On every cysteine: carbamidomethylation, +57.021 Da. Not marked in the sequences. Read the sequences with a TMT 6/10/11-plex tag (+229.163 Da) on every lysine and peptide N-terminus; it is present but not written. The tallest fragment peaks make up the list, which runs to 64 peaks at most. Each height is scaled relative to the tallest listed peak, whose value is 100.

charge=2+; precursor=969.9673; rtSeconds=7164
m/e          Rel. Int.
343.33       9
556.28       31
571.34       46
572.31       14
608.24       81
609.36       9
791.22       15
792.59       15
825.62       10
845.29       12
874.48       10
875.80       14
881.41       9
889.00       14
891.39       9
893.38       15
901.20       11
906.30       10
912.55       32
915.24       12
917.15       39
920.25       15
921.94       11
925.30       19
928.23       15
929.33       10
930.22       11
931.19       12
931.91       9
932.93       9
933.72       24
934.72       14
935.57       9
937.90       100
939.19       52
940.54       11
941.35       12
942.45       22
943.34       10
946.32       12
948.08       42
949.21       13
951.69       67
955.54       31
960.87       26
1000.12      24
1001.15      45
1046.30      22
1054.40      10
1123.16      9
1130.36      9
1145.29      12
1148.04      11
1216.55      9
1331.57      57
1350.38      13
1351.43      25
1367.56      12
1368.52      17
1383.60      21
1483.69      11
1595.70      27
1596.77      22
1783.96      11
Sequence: NPDIFTEVAN[Deamidated]CCIR (99%)
Modified residues: deamidation on N10 | Error: +1.1 ppm | Explained intensity: 22% | Cleavages seen: 5 of 13 | Observed mass: 1937.920 Da | Order not fixed by the main ion series: P2-D3, I4-E7, V8-A9, C11-R14
Peaks accounted for:
m/z 556.28: b3
m/z 608.24: y4
m/z 609.36: y4 M+1
m/z 893.38: y7
m/z 960.87: p-H2O++
m/z 1216.55: b9
m/z 1331.57: b10
m/z 1383.60: y11
m/z 1595.70: y13
m/z 1596.77: y13 M+1

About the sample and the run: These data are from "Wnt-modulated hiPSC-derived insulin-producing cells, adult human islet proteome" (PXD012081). The sample was sourced from Homo sapiens. The study tests whether modulating Wnt signalling (WNT3A, WNT4, WNT5A, WNT5B, WNT5A plus WNT5B, or the tankyrase inhibitor G007-LK) helps hiPSC-derived stage 7 insulin-producing cells mature toward adult human islets. Cells from three hiPSC lines at stages S6, S7 day 7, S7 day 14 and Wnt-modulated S7 cells, together with pooled adult human islets, were compared by TMT 11-plex global proteomics. Each LC-MS run is one basic-pH fraction of a multiplexed pool, so each run holds all conditions. Conditions of this sample: run type: fraction series; material: hiPSC-derived pancreatic endocrine cells and adult pancreatic islets (mixed in TMT pool); extract: basic pH reversed-phase peptide fraction. The protein sample was treated with trypsin for digestion. How were the spectra acquired? On Orbitrap Fusion, using CID. Fragments were measured at unit resolution, so match them within 0.5 m/z.